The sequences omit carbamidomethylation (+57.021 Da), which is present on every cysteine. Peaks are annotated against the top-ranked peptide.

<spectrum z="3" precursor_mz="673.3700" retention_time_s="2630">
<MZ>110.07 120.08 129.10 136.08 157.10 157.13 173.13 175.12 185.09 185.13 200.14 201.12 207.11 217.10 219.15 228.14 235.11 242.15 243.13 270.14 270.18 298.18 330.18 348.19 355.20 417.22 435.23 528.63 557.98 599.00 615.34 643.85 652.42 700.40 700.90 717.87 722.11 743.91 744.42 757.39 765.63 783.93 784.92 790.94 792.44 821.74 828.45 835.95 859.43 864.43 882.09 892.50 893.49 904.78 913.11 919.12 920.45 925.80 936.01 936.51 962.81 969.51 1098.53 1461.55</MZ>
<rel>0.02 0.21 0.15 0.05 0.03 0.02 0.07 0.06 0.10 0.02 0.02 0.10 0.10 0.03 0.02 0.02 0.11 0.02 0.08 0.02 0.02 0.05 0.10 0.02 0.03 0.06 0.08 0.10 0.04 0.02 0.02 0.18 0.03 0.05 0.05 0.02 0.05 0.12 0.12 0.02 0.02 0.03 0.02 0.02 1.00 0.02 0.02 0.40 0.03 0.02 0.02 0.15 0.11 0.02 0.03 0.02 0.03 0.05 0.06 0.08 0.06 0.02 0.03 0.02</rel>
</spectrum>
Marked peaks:
m/z 175.12: y1 +R
m/z 615.34: y11^2
m/z 643.85: y12^2 +G
m/z 700.40: y13^2 +L
m/z 743.91: y14^2 +S
m/z 792.44: y15^2 +P
m/z 835.95: y16^2 +S
m/z 892.50: y17^2 +L
m/z 936.01: y18^2 +S
m/z 235.11: b2 +FS
m/z 348.19: b3 +L
m/z 435.23: b4 +S
m/z 783.93: y15-17^2
m/z 217.10: b2-18
m/z 330.18: b3-18
m/z 417.22: b4-18
m/z 207.11: a2
m/z 157.10: internal SP-28
m/z 173.13: internal SL-28
m/z 185.09: internal SP
m/z 201.12: internal SL
m/z 298.18: internal LSP
m/z 355.20: internal PSLG
m/z 120.08: imm F
m/z 700.90: y13^2 M+1
m/z 744.42: y14^2 M+1
m/z 936.51: y18^2 M+1
Rank 1: FSLSPSLGPQASRFLPSAR 0.99
Chemical formula: C91H144N26O26 | Theoretical neutral mass: 2017.0745 Da | Precursor error: +6.8 ppm | Matched intensity: 73% | Backbone bonds with an ion: 9 of 18 | Protein match: Protein FAM53C (FAM53C, Q9NYF3) | Location: 231-249 | Taxon: Homo sapiens | Order not shown by the fragments: P9-A18

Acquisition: Sample: Homo sapiens. enzyme=trypsin. The spectra were recorded with HCD fragmentation.